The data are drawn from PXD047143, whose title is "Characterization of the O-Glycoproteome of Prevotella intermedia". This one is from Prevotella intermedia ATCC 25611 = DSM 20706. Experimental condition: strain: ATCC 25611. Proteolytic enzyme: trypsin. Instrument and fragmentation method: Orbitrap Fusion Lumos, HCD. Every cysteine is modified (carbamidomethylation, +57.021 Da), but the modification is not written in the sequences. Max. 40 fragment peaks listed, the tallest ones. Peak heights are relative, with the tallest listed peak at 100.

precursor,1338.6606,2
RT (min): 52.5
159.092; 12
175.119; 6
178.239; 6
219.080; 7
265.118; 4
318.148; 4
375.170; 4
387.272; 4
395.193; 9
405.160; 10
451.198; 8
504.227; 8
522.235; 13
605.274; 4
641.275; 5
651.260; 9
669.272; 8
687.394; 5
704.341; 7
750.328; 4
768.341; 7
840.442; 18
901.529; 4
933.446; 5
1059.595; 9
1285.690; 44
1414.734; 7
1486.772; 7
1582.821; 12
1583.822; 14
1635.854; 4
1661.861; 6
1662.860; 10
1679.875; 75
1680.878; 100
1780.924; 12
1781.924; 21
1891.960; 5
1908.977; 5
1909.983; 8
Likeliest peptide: TYWAM(+15.99)VQTPPAEPEGTLTNWLVR [99%]
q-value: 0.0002
Neutral mass: 2675.307 Da
Residues the ladder does not order: T1-Y2, P10-A11, P13-E14, G15-T16, L17-T18, N19-W20, L21-V22
Annotated peaks:
159.092; 12 <W immonium>
175.119; 6 <y1>
178.239; 6 <none>
219.080; 7 <internal AM(+15.99)>
265.118; 4 <b2>
318.148; 4 <internal AM(+15.99)V>
375.170; 4 <internal M(+15.99)VQ>
387.272; 4 <y3>
395.193; 9 <internal PPAE>
405.160; 10 <internal WAM(+15.99)>
451.198; 8 <b3>
504.227; 8 <b4-H2O>
522.235; 13 <b4>
605.274; 4 <b5-CH4SO>
641.275; 5 <a5>
651.260; 9 <b5-H2O>
669.272; 8 <b5>
687.394; 5 <y5>
704.341; 7 <b6-CH4SO>
750.328; 4 <b6-H2O>
768.341; 7 <b6>
840.442; 18 <y15++>
901.529; 4 <y7>
933.446; 5 <b8-CH4SO>
1059.595; 9 <y9>
1285.690; 44 <y11>
1414.734; 7 <y12>
1486.772; 7 <none>
1582.821; 12 <y14>
1583.822; 14 <y14 iso1>
1635.854; 4 <none>
1661.861; 6 <y15-H2O>
1662.860; 10 <y15-NH3>
1679.875; 75 <y15>
1680.878; 100 <y15 iso1>
1780.924; 12 <y16>
1781.924; 21 <y16 iso1>
1891.960; 5 <y17-NH3>
1908.977; 5 <y17>
1909.983; 8 <y17 iso1>